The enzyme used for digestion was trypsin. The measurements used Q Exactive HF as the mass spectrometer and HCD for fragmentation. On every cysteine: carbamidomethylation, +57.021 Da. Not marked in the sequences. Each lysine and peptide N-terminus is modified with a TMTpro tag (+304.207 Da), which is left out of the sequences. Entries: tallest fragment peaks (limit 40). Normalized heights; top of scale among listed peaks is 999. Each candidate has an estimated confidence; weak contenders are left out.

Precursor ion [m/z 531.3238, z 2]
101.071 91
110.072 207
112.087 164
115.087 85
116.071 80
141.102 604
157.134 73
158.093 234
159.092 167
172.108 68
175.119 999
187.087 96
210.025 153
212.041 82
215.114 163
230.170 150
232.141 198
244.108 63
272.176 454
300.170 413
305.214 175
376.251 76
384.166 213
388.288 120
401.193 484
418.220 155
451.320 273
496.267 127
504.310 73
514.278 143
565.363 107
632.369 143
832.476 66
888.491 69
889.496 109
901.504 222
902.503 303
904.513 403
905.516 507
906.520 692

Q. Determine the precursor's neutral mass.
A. 1060.633 Da, from (m/z − 1.00728) × 2.

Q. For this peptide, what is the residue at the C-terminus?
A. Residue: arginine (R).

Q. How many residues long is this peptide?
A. The peptide has 7 residues.

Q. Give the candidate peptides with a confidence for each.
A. AQQIAAR
Conf.: 95%
Runners-up: n/a

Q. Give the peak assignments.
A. 175.119 (y1); 376.251 (b1); 504.310 (b2); 632.369 (b3); 158.093 (y1-NH3); 300.170 (y3-NH3); 101.071 (imm. Q); 112.087 (imm. R-NH3); 305.214 (cleaved tag)

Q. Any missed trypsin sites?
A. No site was missed.